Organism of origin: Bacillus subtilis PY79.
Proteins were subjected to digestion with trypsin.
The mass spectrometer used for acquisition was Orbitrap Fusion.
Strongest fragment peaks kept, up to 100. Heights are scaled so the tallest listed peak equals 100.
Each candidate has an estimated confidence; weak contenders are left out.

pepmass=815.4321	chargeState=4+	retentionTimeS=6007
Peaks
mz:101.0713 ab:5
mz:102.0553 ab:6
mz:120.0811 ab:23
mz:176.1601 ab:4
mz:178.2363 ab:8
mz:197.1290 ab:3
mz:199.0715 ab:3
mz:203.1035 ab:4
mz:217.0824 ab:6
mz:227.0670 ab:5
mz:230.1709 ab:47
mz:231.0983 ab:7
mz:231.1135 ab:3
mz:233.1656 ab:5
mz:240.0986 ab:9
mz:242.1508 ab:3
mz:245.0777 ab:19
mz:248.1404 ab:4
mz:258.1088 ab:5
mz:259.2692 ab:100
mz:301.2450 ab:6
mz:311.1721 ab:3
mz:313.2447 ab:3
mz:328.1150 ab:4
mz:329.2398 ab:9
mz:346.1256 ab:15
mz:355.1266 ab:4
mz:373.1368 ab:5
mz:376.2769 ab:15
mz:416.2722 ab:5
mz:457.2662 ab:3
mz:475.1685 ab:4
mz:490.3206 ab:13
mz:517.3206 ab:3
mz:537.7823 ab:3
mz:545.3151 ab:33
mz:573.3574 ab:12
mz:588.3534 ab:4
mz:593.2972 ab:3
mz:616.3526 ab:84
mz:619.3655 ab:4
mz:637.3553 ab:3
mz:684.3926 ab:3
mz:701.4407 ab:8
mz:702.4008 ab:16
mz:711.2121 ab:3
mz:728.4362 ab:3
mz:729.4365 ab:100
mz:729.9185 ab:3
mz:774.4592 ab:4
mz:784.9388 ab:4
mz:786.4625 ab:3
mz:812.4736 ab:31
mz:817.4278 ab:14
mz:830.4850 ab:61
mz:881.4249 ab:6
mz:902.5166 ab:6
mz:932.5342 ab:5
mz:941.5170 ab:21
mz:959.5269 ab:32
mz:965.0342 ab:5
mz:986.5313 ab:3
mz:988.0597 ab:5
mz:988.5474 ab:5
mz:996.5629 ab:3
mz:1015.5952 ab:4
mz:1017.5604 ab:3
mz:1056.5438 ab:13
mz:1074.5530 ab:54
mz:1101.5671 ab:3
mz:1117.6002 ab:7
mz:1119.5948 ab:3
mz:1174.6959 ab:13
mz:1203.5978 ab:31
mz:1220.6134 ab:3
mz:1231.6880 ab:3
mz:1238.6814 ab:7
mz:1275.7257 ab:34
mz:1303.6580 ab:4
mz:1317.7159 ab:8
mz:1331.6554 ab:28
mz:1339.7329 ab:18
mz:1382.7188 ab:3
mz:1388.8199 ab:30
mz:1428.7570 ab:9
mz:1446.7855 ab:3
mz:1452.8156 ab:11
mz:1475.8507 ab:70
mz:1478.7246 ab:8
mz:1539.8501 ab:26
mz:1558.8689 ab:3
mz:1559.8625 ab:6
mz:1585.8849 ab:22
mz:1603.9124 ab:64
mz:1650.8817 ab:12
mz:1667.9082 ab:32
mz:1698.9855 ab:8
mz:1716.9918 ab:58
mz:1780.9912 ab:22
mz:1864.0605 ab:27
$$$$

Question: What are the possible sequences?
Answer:
#1 [TMT6plex]-VSEALTEDEQFLQSLTK[TMT6plex]DEM[Oxidation]NK[TMT6plex] 99%

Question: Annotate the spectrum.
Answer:
376.2769	y1
490.3206	y2
637.3553	y3
881.4249	y5
1238.6814	y6
1339.7329	y7
1452.8156	y8
1539.8501	y9
1667.9082	y10
1780.9912	y11
329.2398	b1
416.2722	b2
545.3151	b3
616.3526	b4
729.4365	b5
830.4850	b6
959.5269	b7
1074.5530	b8
1203.5978	b9
1331.6554	b10
1478.7246	b11
573.3574	y3-CH4SO
702.4008	y4-CH4SO
817.4278	y5-CH4SO
1388.8199	y8-CH4SO
1475.8507	y9-CH4SO
1603.9124	y10-CH4SO
1650.8817	y10-NH3
1716.9918	y11-CH4SO
1864.0605	y12-CH4SO
812.4736	b6-H2O
941.5170	b7-H2O
1056.5438	b8-H2O
301.2450	a1
517.3206	a3
588.3534	a4
701.4407	a5
1303.6580	a10
199.0715	internal-SE-H2O
203.1035	internal-TE-CO
217.0824	internal-SE
227.0670	internal-ED-H2O
231.0983	internal-TE
240.0986	internal-EQ-H2O
242.1508	internal-LQ
245.0777	internal-ED
258.1088	internal-EQ
328.1150	internal-TED-H2O
346.1256	internal-TED
355.1266	internal-DEQ-H2O
373.1368	internal-DEQ
475.1685	internal-TEDE
101.0713	imm(Q)
102.0553	imm(E)
120.0811	imm(F)
230.1709	cleaved tag

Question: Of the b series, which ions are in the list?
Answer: b1, b2, b3, b4, b5, b6, b7, b8, b9, b10 and b11.

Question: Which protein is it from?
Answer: tRNA(Ile)-lysidine synthase (tilS, P37563), residues 222 to 243.

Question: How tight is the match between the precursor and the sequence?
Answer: Calculated m/z: 815.4309; error: +1.4 ppm.

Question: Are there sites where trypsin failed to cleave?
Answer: Yes, 1: after K17.